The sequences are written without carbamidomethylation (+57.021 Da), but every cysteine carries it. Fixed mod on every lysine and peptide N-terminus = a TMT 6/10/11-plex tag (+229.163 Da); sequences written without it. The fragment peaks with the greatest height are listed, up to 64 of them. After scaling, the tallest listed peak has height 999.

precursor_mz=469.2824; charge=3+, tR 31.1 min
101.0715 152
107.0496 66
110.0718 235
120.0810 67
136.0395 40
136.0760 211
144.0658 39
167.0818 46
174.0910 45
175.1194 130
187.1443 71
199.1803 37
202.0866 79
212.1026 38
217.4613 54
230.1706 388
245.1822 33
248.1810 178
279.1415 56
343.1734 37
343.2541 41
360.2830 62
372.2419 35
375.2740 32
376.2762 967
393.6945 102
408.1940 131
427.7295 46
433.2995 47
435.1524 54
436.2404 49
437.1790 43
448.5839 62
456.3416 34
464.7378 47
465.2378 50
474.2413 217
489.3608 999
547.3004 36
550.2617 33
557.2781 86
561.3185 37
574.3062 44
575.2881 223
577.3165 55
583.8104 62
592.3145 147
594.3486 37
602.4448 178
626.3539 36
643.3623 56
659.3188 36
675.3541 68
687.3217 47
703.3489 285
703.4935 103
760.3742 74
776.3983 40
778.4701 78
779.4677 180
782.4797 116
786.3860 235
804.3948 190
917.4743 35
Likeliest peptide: EDTQTLLK
Est. probability: 99%
Formula: C56[13C]8H110N12[15N]2O20
Precursor mass error: +1.7 ppm
Intensity explained: 56%
Cleavages seen: 6 of 7
Source protein: Eukaryotic translation elongation factor 1 epsilon 1 (Eef1e1, A0A8I6A4G8)
Protein positions: 89-96
Protein's organism: Rattus norvegicus
Precursor neutral mass: 1404.825 Da
Stretches of unproven order: E1-D2
Fragment assignments:
y1 376.2762
y2 489.3608
y2++ 245.1822
y3 602.4448
y4 703.4935
b2 474.2413
b3 575.2881
b4 703.3489
b5 804.3948
b6 917.4743
b3-H2O 557.2781
b5-H2O 786.3860
a4 675.3541
a5 776.3983
immonium Q 101.0715
tag ion 230.1706

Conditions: Organism: Rattus norvegicus. Sample details: material: adenohypophysis; multiplexed conditions: negative control and GnRH (gonadorelin) treated. enzyme=trypsin. Instrument = Q Exactive HF; fragmentation = HCD.